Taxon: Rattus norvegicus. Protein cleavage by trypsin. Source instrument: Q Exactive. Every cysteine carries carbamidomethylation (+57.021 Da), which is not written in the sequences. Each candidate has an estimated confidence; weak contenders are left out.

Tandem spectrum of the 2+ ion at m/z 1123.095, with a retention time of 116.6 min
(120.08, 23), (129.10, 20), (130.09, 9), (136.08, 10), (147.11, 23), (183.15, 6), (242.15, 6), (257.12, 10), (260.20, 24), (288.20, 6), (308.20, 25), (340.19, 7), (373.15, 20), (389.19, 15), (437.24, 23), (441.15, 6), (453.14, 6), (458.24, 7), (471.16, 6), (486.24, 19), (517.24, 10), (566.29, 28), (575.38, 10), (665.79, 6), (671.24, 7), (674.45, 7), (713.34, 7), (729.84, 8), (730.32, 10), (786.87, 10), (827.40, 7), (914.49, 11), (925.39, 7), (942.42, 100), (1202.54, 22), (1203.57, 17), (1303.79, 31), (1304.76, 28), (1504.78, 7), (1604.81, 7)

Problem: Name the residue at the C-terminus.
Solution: K = lysine.

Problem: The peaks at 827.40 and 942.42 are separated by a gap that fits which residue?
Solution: Gap of 115.02 observed, consistent with residue mass 115.03 for aspartate (D).

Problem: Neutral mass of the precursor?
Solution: 2244.175 Da, obtained as 2 × (m/z − 1.00728).

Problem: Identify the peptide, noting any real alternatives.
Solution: PPIEEFNDPYQQLVTTLIK
P(correct): 99%

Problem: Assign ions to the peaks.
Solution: [(120.08, "immonium F"), (129.10, "y1-H2O"), (130.09, "y1-NH3"), (136.08, "immonium Y"), (147.11, "y1"), (242.15, "int. QL"), (257.12, "int. QQ"), (260.20, "y2"), (308.20, "b3"), (340.19, "int. PIE"), (389.19, "int. PYQ"), (437.24, "b4"), (517.24, "int. PYQQ"), (566.29, "b5"), (575.38, "y5"), (674.45, "y6"), (713.34, "b6"), (827.40, "b7"), (925.39, "b8-NH3"), (942.42, "b8"), (1202.54, "b10")]

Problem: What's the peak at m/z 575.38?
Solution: Assignment for m/z 575.38: y5, i.e. the last 5 residues (TTLIK), charge 1+.

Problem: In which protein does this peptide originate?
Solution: Prenylcysteine oxidase 1 (Pcyox1, Q99ML5), residues 330 to 348.

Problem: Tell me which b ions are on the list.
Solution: b3, b4, b5, b6, b7, b8 and b10.

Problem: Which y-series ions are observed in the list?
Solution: y1, y2, y5 and y6.